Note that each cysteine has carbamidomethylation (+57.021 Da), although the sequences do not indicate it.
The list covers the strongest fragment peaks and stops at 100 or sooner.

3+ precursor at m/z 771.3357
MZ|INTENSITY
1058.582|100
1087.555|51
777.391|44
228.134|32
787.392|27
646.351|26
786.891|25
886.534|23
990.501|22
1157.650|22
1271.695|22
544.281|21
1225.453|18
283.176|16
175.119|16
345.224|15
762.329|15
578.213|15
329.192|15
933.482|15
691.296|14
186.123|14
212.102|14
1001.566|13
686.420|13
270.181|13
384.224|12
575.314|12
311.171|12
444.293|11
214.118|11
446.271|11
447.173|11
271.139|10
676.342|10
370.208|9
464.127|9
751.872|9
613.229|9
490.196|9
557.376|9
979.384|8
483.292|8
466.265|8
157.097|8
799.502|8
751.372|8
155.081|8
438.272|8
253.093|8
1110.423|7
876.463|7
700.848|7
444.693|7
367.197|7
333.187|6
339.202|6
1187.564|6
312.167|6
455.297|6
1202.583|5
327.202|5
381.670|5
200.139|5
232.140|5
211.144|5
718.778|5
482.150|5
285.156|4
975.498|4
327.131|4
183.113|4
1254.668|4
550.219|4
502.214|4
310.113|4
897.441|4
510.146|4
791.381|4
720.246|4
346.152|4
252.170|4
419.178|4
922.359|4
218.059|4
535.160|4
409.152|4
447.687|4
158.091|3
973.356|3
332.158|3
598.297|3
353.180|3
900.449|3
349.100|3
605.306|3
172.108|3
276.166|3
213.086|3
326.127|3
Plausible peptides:
#1 DHGHMLACGMDPGGVMAELTGR (confident, 99%)
Modifications: only the fixed ones | Monoisotopic mass: 2310.9966 Da | Precursor mass error: -4.9 ppm | Matched intensity: 42% | From protein: Pyruvate dehydrogenase E1 component subunit alpha (pdhA, Q5LR89) | Neutral mass: 2310.985 Da | Residues whose order the peaks leave open: D1-H2
Interpreted peaks: {"175.119": "y1", "232.140": "y2", "333.187": "y3", "446.271": "y4", "575.314": "y5", "646.351": "y6", "777.391": "y7", "876.463": "y8", "933.482": "y9", "990.501": "y10", "1087.555": "y11", "544.281": "y11++", "1202.583": "y12", "253.093": "b2", "310.113": "b3", "447.173": "b4", "578.213": "b5", "691.296": "b6", "346.152": "b6++", "762.329": "b7", "381.670": "b7++", "922.359": "b8", "979.384": "b9", "490.196": "b9++", "1110.423": "b10", "1225.453": "b11", "613.229": "b11++", "718.778": "b14++", "158.091": "y1-NH3", "419.178": "a4", "550.219": "a5", "212.102": "PGG internal", "214.118": "GGV internal", "311.171": "PGGV internal", "326.127": "GHM internal", "327.131": "DPGG internal", "349.100": "CGM internal", "464.127": "CGMD internal"}
Probable co-eluting peptide: GVINVGDSIEIVGIR (2+, m/z 770.94): b2 157.097, b3 270.181, y3 345.224, b4 384.224, y4 444.293, b5 483.292, y5 557.376, y6 686.420, y7 799.502, y8 886.534, y9 1001.566, y10 1058.582, y11 1157.650, y12 1271.695

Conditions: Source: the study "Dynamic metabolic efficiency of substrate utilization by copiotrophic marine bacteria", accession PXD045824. The study's record names Alteromonas macleodii and Ruegeria pomeroyi DSS-3. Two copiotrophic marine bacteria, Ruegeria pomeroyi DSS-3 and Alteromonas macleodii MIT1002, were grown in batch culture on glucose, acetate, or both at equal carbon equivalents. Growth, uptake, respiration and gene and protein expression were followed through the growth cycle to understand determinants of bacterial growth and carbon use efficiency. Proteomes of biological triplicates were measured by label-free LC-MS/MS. The sample: strain: DSS-3; material: cells; medium: acetate. Enzyme used for proteolysis: trypsin. Instrument: Orbitrap Fusion.